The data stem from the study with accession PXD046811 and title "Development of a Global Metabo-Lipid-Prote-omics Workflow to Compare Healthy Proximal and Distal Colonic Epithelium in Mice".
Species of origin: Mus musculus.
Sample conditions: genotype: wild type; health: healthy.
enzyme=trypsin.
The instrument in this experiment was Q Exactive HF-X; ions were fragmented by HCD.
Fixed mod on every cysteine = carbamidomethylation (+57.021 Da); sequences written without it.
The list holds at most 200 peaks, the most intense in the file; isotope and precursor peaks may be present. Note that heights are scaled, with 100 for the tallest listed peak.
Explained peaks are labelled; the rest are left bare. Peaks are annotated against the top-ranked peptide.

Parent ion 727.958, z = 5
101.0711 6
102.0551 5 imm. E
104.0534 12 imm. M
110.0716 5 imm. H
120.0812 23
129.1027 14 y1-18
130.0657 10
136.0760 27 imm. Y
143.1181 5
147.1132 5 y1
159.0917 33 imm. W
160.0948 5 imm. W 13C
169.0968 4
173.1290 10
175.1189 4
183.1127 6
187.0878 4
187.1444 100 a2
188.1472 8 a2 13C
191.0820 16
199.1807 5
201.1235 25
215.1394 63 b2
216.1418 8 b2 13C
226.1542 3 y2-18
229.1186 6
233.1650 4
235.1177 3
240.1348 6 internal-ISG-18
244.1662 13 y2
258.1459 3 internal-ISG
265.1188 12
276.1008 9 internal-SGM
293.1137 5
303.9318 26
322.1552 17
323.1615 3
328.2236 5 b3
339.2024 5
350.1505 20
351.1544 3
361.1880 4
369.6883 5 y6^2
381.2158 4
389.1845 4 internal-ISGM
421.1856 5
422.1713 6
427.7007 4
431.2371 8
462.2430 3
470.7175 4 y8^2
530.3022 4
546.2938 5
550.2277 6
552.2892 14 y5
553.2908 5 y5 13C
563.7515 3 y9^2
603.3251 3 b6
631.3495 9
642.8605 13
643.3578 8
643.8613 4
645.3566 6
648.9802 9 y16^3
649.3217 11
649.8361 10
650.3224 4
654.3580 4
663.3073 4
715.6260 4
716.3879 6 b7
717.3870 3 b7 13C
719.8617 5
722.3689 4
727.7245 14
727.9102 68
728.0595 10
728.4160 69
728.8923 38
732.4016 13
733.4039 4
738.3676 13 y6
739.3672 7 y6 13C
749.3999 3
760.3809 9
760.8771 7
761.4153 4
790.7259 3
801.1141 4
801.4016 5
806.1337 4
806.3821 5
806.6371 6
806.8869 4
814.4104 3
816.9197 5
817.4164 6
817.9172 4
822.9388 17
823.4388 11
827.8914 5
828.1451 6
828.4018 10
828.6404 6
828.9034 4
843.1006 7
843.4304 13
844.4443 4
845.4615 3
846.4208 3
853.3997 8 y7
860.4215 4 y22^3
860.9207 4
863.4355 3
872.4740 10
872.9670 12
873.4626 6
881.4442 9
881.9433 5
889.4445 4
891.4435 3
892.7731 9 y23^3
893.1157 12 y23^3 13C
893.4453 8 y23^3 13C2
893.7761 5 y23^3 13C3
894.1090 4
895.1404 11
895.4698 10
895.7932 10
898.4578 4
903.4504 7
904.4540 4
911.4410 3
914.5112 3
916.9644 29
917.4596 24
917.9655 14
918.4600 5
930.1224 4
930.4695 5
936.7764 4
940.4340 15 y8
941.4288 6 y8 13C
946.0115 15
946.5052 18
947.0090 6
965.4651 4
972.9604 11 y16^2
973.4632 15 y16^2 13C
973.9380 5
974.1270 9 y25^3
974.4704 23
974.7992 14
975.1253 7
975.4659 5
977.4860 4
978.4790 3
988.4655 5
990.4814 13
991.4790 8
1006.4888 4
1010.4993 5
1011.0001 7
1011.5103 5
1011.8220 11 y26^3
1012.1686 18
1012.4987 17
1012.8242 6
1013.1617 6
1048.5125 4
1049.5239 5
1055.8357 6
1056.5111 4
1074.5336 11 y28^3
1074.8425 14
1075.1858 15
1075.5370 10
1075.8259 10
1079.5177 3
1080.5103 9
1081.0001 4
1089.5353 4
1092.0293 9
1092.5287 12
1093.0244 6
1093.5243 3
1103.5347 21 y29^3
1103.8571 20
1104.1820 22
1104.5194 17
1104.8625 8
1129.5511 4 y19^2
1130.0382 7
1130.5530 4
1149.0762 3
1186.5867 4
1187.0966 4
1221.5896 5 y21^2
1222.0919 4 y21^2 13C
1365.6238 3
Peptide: TLISGMIDEPHAIVVDPLRGTMYWSDWGNHPK (prob. 0.90)
Mods: none; Intensity explained: 29%; Backbone bonds with an ion: 17 of 31; Protein: Prolow-density lipoprotein receptor-related protein 1 (Lrp1, Q91ZX7); Protein positions: 3995-4026; Species: Mus musculus; Observed mass: 3634.754 Da; Order taken from the database: T1-L2, G5-M6, D8-E9, A12-I13, V14-D16, P17-Y23, G28-H30